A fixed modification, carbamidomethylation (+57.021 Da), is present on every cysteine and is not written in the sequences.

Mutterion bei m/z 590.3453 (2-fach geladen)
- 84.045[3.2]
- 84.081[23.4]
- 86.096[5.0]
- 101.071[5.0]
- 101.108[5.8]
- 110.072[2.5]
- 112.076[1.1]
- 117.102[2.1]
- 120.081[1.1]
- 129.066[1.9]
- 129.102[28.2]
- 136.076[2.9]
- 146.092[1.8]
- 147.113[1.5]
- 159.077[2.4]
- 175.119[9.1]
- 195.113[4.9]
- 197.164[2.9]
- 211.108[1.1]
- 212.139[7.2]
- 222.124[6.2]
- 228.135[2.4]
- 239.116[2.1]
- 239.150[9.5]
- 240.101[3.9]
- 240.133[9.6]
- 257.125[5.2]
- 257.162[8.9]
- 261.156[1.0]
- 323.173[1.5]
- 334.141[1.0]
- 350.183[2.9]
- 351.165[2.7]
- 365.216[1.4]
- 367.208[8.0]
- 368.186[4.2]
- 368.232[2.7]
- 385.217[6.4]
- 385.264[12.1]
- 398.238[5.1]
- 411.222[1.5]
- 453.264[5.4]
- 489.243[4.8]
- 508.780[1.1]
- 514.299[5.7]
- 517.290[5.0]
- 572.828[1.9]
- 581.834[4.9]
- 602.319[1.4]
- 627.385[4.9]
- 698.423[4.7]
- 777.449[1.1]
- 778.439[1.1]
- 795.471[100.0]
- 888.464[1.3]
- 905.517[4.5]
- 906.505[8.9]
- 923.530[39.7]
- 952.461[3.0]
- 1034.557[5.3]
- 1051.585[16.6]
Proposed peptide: KQQPALEPLR [0.99]
Formula: C52H90N16O15
Monoisotopic mass: 1178.6772 Da
Mass error: -0.9 ppm
Matched intensity: 74%
Backbone bonds with an ion: 7 of 9
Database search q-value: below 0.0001
Taxon: Sordaria macrospora
Neutral mass: 1178.676 Da
Order taken from the database: E7-L9
Labelled peaks: 795.471: y7 | 923.530: y8 | 84.081: imm(K-NH3) | 1051.585: y9 | 240.133: b2-NH3 | 239.150: b2-H2O | 175.119: y1 | 906.505: y8-NH3 | 257.162: b2 | 367.208: b3-H2O | 385.217: b3 | 101.108: a1 | 514.299: y4 | 453.264: y8-H2O++ | 1034.557: y9-NH3 | 257.125: int. QQ | 398.238: y7++ | 517.290: y9-H2O++ | 86.096: imm(L/I) | 101.071: imm(Q) | 627.385: y5 | 581.834: p-NH3++ | 698.423: y6 | 905.517: y8-H2O | 368.186: b3-NH3 | 84.045: imm(E-H2O) | 368.232: y3-NH3 | 411.222: int. PALE | 777.449: y7-H2O | 778.439: y7-NH3

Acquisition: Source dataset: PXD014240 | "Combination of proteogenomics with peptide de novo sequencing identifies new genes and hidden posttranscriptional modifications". Taxonomy: Sordaria macrospora. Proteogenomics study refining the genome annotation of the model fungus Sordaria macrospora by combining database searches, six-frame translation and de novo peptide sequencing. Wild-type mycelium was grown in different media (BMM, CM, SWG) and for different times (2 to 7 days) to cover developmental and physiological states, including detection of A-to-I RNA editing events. Conditions of this sample: strain: R19027 (wild type); genotype: wild type; genome: PRJNA391581; material: mycelium; time: 7 days; medium: BMM liquid medium; method: trypsin digestion, pH 8. enzyme=trypsin.